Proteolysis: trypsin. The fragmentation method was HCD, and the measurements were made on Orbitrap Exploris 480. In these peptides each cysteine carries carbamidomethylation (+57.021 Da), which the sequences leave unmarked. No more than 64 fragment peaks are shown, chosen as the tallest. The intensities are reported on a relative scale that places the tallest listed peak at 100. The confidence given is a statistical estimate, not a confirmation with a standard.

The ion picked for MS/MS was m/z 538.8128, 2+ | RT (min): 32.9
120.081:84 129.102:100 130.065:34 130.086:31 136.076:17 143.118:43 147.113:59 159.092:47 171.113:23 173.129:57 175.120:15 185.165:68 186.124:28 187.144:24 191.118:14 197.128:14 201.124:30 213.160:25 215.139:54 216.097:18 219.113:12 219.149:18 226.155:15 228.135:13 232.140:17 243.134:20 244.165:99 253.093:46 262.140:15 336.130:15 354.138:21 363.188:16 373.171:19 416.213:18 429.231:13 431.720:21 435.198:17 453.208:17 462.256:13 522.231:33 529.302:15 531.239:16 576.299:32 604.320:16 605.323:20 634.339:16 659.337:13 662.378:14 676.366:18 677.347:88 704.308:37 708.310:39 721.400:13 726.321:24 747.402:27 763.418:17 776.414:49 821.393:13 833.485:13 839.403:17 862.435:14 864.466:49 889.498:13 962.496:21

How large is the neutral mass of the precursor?
1075.611 Da, from (m/z − 1.00728) × 2.

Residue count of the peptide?
The peptide is 10 residues long.

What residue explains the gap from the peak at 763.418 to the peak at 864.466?
A residue mass of 101.048, that of threonine (T), matches the observed gap of 101.048.

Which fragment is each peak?
129.102	y1-18
130.086	y1-17
147.113	y1
185.165	a2
213.160	b2
363.188	y3
462.256	y4
662.378	y6
763.418	y7
864.466	y8

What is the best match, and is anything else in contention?
VLTTSIVSEK
Certainty: very high
Likely interfering peptide: LSQAFEGVPK [z=2] - b2 201.124, y2 244.165, y5 529.302, y6 676.366, y7 747.402, y9 962.496